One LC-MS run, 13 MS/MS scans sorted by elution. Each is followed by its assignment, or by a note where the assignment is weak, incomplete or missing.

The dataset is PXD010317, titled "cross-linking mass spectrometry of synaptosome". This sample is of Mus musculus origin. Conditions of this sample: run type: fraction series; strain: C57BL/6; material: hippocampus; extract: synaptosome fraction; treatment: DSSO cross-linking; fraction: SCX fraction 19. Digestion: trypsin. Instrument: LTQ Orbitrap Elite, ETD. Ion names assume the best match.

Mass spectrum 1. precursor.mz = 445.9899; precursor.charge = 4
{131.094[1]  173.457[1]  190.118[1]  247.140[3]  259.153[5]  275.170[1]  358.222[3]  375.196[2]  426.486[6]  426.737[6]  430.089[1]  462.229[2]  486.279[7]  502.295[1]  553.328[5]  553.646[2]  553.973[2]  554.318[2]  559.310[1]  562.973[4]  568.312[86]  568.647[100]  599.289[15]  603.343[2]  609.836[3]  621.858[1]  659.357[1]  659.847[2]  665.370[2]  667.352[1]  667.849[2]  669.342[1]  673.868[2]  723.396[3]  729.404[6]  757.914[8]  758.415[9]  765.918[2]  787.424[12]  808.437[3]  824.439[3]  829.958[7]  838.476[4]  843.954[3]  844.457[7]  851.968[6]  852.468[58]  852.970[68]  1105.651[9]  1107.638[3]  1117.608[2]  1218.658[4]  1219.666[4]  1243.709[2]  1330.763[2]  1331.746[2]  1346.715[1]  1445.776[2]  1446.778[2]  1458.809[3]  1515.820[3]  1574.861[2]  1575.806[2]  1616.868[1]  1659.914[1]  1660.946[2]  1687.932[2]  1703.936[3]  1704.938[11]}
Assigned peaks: -
Proposed peptide: unidentified
Observed mass: 1779.930 Da

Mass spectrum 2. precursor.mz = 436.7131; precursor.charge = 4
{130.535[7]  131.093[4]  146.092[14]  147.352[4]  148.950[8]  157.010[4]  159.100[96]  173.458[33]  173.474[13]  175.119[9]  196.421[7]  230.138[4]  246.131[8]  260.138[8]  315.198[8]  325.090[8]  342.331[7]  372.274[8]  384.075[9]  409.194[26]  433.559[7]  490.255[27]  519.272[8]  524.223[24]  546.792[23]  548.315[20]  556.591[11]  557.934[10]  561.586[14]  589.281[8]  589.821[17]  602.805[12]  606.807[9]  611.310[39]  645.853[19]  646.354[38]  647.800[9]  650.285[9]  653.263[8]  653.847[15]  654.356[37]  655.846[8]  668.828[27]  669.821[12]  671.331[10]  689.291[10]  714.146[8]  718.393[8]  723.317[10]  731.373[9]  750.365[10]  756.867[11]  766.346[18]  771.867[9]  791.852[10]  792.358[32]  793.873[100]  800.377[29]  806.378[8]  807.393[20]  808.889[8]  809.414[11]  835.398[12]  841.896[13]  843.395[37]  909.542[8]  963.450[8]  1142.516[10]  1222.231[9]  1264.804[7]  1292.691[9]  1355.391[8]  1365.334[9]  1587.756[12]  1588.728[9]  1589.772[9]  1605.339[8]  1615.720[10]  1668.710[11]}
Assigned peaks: y1 (175.119), z1 (159.100), z2 (246.131), z3 (409.194), z13(2+) (800.377), c1 (146.092), c2 (260.138), c11(2+) (668.828), c12(2+) (750.365), c13(2+) (793.873)
Proposed peptide: QNSHPYLADRHYSR 0.65; else none of these 0.35
Observed mass: 1742.823 Da

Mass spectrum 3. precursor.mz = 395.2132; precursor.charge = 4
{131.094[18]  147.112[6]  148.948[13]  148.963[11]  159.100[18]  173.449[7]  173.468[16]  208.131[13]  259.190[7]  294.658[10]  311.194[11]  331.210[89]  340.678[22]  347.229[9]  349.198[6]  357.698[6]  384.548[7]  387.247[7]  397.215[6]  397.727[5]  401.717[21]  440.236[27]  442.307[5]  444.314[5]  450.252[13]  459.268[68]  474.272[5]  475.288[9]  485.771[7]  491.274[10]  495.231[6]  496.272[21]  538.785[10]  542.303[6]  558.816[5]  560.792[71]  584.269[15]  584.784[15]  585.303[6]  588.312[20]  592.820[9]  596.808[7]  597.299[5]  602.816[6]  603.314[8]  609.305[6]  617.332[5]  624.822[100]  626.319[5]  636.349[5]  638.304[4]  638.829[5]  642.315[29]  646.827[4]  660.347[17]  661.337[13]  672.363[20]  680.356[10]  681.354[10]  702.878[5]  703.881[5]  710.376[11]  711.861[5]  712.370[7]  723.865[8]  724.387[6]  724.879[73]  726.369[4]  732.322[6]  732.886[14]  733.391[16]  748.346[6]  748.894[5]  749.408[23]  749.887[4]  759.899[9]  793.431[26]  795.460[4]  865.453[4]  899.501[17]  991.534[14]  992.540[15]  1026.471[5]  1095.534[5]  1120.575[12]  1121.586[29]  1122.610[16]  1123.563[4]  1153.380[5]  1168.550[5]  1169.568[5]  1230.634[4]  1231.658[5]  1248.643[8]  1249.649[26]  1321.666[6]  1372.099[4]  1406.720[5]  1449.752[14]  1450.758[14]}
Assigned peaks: -
Proposed peptide: no peptide assigned
Observed mass: 1576.824 Da

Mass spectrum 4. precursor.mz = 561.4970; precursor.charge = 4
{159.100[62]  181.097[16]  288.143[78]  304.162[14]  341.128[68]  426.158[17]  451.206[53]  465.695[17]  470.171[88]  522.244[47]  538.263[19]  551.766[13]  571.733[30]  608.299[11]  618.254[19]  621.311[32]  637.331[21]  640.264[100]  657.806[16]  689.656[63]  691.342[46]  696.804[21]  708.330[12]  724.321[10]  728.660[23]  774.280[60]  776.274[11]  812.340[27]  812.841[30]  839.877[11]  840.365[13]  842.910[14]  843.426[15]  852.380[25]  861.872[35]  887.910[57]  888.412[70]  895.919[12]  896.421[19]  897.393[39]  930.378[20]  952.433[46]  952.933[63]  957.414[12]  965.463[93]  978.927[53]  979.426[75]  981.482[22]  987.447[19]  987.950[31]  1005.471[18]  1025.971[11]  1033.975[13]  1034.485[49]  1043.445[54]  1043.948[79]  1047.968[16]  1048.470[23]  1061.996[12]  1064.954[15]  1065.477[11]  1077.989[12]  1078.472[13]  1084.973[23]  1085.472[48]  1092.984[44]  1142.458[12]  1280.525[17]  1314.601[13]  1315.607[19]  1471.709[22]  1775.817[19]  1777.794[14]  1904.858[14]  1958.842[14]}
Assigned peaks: -
Proposed peptide: none found
Observed mass: 2241.959 Da

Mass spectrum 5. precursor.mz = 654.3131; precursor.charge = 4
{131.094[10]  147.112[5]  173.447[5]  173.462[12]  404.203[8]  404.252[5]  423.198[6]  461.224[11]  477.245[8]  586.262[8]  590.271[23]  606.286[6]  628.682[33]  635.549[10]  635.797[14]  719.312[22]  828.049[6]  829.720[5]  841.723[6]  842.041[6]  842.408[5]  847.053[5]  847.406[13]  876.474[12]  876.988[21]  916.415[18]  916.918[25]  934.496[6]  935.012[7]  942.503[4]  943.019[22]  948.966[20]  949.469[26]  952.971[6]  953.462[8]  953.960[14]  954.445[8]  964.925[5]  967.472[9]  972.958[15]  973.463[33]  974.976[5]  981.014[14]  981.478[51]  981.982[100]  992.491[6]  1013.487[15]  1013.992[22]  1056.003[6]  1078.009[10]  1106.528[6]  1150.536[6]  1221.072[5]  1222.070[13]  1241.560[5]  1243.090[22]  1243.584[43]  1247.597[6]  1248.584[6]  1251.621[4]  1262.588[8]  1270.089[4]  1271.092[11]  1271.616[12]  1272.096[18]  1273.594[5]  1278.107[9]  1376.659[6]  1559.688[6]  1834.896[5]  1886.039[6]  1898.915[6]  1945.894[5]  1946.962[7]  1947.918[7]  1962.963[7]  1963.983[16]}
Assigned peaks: -
Proposed peptide: not identified
Observed mass: 2613.223 Da

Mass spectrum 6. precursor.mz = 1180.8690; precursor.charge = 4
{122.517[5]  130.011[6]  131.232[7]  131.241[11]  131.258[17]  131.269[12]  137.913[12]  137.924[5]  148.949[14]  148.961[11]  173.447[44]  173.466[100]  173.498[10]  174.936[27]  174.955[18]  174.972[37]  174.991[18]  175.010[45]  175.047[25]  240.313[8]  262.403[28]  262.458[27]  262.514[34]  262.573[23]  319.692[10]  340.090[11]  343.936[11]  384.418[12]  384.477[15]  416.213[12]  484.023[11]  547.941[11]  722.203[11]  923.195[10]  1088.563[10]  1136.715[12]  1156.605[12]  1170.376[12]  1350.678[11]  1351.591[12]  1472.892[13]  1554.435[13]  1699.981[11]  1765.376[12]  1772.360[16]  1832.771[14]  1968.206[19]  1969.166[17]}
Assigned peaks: -
Proposed peptide: unidentified
Observed mass: 4719.447 Da

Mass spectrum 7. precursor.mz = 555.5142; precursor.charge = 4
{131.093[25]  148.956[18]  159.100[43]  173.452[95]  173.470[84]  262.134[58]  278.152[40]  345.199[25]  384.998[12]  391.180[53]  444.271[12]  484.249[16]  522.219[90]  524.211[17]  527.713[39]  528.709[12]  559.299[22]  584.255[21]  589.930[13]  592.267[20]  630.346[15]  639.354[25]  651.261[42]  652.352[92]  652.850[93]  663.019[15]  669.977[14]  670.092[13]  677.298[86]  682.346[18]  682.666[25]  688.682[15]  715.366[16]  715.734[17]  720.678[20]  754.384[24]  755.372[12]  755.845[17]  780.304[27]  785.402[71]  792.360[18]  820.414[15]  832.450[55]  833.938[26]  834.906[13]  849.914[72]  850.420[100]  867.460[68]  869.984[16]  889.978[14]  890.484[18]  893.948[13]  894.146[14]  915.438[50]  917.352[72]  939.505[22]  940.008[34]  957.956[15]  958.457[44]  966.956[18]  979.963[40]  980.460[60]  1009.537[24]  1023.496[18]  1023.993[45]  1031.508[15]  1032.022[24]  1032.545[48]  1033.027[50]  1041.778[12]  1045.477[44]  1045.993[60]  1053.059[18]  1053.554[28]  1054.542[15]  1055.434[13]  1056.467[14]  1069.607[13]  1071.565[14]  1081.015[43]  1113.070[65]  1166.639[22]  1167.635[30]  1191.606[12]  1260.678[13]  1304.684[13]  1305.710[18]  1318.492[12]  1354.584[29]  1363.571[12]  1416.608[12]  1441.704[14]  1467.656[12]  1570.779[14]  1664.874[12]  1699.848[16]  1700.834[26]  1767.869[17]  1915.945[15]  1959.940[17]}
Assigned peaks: -
Proposed peptide: unidentified
Observed mass: 2218.028 Da

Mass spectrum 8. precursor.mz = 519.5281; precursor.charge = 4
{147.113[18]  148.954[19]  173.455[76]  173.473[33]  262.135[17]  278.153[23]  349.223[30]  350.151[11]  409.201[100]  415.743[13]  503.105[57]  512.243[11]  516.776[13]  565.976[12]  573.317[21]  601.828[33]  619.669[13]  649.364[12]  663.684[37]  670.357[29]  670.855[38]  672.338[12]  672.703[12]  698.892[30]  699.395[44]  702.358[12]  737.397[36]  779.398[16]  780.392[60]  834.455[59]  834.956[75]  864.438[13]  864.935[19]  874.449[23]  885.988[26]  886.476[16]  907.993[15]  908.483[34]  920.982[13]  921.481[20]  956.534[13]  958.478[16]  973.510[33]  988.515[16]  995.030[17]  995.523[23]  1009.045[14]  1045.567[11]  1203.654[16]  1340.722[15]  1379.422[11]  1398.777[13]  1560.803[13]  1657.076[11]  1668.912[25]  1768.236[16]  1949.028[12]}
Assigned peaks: -
Proposed peptide: unknown
Observed mass: 2074.083 Da

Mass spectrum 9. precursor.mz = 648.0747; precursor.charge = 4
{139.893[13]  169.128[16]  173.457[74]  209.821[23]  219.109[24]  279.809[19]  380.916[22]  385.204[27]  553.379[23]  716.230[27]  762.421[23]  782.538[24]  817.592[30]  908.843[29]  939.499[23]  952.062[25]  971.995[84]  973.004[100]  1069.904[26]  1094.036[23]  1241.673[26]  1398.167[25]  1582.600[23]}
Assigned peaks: -
Proposed peptide: unidentified
Observed mass: 2588.270 Da

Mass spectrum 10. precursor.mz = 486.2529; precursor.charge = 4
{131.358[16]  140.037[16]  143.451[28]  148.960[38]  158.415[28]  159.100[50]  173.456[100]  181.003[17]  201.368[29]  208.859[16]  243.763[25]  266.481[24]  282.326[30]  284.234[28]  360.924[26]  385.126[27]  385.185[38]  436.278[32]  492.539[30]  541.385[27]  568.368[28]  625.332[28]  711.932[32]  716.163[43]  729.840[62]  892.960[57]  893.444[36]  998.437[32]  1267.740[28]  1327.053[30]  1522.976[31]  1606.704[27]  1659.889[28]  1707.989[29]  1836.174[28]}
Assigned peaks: -
Proposed peptide: unidentified
Observed mass: 1940.982 Da

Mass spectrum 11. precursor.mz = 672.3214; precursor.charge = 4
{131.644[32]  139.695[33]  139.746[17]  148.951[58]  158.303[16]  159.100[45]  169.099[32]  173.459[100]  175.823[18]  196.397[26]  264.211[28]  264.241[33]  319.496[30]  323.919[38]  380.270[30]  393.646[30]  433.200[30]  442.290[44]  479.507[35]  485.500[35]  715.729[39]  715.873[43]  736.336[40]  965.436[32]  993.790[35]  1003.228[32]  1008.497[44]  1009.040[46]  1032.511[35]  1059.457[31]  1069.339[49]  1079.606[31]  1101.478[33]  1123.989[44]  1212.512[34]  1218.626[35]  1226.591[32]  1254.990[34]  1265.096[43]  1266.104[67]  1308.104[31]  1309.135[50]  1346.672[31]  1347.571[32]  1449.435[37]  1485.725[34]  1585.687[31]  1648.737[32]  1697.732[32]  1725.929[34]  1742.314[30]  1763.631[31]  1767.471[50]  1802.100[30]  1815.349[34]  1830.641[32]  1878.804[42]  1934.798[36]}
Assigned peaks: -
Proposed peptide: not identified
Observed mass: 2685.256 Da

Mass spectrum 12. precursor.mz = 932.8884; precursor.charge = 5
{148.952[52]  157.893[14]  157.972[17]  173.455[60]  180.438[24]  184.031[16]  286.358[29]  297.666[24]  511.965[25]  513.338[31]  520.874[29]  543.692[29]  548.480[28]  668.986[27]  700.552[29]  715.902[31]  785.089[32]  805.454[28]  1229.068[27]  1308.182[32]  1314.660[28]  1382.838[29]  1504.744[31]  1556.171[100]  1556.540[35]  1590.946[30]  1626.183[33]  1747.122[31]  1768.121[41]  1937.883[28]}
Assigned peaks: -
Proposed peptide: none found
Observed mass: 4659.406 Da

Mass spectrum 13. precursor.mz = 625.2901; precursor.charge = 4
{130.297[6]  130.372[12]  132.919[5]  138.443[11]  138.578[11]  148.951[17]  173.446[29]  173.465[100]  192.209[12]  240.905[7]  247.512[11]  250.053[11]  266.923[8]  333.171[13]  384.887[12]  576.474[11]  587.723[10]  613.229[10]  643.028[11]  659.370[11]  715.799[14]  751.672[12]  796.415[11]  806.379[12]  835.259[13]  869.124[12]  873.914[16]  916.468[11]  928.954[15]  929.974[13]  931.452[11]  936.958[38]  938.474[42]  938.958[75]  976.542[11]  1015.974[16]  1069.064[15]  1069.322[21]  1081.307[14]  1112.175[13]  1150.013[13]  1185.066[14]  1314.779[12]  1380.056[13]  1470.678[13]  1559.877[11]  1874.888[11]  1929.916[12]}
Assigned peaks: -
Proposed peptide: none found
Observed mass: 2497.131 Da